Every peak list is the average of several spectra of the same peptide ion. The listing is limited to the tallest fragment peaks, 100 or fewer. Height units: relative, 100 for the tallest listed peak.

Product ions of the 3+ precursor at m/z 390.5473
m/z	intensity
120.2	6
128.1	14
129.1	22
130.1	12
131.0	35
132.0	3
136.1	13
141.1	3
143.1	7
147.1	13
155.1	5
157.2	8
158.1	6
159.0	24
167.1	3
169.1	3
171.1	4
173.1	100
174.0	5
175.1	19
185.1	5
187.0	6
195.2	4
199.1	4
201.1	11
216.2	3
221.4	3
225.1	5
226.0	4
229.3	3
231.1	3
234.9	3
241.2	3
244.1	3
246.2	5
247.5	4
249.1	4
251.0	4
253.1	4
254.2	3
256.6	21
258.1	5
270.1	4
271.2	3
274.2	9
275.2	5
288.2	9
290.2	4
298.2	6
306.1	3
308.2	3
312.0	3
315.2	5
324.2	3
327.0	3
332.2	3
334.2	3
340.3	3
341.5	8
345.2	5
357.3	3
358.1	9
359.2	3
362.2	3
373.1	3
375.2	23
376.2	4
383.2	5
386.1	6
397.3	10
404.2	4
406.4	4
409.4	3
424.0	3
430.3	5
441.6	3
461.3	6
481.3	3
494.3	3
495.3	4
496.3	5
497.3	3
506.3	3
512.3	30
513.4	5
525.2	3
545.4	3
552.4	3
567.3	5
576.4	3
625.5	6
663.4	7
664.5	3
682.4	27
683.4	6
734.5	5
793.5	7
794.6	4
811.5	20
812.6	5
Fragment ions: 175.1: y1; 375.2: y3; 512.3: y4; 256.6: y4^2+; 625.5: y5; 682.4: y6; 811.5: y7; 201.1: b2; 397.3: y7-H2O^2+; 173.1: a2; 288.2: y2 or b3; 376.2: y3 13C; 513.4: y4 13C; 683.4: y6 13C; 812.6: y7 13C
Best match: SISAEGLHSLR
Reliability: 99%
Elemental formula: C49H84N16O17 | Calculated mass: 1168.6200 Da | Matched intensity: 39% | Cleavages seen: 7 of 10 | Order taken from the database: S1-I2, S3-A4, S9-L10

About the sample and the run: Organism: Zea mays. Ions fragmented via HCD. Low-resolution MS/MS; allow 0.5 m/z on fragment masses.